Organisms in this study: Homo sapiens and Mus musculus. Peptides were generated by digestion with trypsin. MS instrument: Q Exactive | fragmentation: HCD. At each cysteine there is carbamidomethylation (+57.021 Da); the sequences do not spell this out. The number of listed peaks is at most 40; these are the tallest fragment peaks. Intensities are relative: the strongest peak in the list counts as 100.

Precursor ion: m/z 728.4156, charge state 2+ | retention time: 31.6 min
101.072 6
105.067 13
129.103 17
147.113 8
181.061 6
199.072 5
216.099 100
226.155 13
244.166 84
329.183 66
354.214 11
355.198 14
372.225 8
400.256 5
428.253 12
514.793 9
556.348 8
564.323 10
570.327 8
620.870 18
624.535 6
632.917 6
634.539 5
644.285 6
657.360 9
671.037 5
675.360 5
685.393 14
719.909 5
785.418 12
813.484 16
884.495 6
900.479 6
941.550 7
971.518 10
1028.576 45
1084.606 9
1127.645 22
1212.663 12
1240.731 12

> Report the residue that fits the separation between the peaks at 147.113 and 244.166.
Gap: 97.053 | Match: proline (P) | Residue mass: 97.053

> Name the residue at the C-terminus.
Residue: lysine (K).

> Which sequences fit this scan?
{"SQLVSQKEAIQPK": "very high"}

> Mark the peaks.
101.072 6 imm. Q
105.067 13 ?
129.103 17 y1-18
147.113 8 y1
181.061 6 ?
199.072 5 b2-17
216.099 100 b2
226.155 13 y2-18
244.166 84 y2
329.183 66 b3
354.214 11 y3-18
355.198 14 y3-17
372.225 8 y3
400.256 5 a4
428.253 12 b4
514.793 9 y9^2
556.348 8 y5
564.323 10 y10^2
570.327 8 ?
620.870 18 y11^2
624.535 6 ?
632.917 6 ?
634.539 5 ?
644.285 6 ?
657.360 9 ?
671.037 5 ?
675.360 5 ?
685.393 14 y6
719.909 5 ?
785.418 12 ?
813.484 16 y7
884.495 6 ?
900.479 6 b8
941.550 7 y8
971.518 10 b9
1028.576 45 y9
1084.606 9 b10
1127.645 22 y10
1212.663 12 b11
1240.731 12 y11

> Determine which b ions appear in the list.
b2, b3, b4, b8, b9, b10 and b11.

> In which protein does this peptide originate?
Unconventional myosin-Va (MYO5A, Q9Y4I1, Homo sapiens), residues 1271 to 1283; it is shared, with other genes numbering 1.

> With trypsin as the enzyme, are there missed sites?
The missed-cleavage count is 1, with no cut after K7.